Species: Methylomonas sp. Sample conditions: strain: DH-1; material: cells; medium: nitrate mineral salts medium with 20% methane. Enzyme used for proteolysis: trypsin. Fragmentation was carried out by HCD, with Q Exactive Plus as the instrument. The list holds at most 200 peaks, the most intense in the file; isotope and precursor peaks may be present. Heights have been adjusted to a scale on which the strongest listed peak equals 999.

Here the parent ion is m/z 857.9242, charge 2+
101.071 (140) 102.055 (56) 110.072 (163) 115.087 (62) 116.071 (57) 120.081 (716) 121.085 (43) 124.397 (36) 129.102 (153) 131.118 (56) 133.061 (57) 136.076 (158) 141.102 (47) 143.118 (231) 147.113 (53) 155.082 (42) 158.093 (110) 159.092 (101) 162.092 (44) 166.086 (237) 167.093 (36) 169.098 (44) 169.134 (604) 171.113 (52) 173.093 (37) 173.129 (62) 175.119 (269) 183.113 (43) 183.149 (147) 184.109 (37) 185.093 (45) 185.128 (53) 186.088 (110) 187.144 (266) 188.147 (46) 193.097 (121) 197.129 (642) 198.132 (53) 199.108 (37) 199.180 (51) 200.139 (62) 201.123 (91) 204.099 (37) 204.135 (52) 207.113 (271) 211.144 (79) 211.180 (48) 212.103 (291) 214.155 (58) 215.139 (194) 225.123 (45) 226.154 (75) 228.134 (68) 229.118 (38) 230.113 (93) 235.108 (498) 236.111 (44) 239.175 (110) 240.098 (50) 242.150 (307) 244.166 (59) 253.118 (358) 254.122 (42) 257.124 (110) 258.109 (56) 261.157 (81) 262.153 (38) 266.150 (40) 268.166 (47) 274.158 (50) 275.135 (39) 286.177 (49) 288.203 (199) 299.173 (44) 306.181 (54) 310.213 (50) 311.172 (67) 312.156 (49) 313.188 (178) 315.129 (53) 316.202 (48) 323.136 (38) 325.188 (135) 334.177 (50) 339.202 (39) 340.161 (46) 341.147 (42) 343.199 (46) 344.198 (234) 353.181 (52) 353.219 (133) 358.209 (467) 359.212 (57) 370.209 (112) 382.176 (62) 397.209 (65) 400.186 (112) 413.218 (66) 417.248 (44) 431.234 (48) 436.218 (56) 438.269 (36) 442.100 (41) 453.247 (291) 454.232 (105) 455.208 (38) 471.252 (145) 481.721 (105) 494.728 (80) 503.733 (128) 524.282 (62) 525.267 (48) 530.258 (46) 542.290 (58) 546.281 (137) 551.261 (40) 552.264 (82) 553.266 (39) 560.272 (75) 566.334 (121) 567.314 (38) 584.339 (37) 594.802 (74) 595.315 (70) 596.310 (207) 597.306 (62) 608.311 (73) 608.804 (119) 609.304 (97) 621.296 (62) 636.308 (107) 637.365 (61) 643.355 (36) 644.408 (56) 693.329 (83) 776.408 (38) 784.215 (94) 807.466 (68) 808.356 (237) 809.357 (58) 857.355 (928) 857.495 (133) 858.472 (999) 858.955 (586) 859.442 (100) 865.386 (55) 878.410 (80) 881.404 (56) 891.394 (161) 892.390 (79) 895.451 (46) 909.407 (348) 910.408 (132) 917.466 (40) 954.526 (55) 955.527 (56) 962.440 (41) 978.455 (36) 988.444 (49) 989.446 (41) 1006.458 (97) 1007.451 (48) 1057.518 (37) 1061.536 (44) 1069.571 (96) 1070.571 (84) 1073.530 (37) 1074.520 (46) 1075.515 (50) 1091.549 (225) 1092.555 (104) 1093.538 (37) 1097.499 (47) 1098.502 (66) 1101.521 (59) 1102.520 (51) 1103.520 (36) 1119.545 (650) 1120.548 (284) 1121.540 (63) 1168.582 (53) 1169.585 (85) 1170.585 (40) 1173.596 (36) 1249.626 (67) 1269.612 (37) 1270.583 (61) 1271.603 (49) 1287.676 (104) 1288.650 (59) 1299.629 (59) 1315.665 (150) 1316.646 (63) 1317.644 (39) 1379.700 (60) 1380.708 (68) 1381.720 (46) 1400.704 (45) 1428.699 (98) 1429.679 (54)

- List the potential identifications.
  LQEQHGDTPLPVFSF (98%)

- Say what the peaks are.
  [(101.071, "immonium Q"), (102.055, "immonium E"), (110.072, "immonium H"), (120.081, "immonium F"), (121.085, "immonium F isotope"), (166.086, "y1"), (214.155, "a2"), (225.123, "b2-17"), (235.108, "y2-18"), (236.111, "y2-18 isotope"), (242.150, "b2"), (253.118, "y2"), (254.122, "y2 isotope"), (310.213, "internal LPV"), (334.177, "internal VFS"), (343.199, "a3"), (344.198, "internal PVF"), (353.181, "b3-18"), (382.176, "y3-18"), (400.186, "y3"), (455.208, "b8^2+"), (494.728, "b9-18^2+"), (503.733, "b9^2+"), (560.272, "b10^2+"), (596.310, "y5"), (608.311, "a5"), (608.804, "b11^2+"), (609.304, "b11^2+ isotope"), (636.308, "b5"), (693.329, "b6"), (808.356, "b7"), (809.357, "b7 isotope"), (891.394, "b8-18"), (892.390, "b8-18 isotope"), (909.407, "b8"), (910.408, "b8 isotope"), (988.444, "b9-18"), (989.446, "b9-18 isotope"), (1006.458, "b9"), (1061.536, "y10-18"), (1091.549, "a10"), (1092.555, "a10 isotope"), (1101.521, "b10-18"), (1102.520, "b10-18 isotope"), (1103.520, "b10-18 2nd isotope"), (1119.545, "b10"), (1120.548, "b10 isotope"), (1287.676, "a12"), (1315.665, "b12")]

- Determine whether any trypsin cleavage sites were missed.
  None were missed.

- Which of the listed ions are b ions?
  b2, b5, b6, b7, b8, b9, b10, b11 and b12.

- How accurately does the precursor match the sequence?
  The deviation from the calculated m/z of 857.9254 is -1.4 ppm.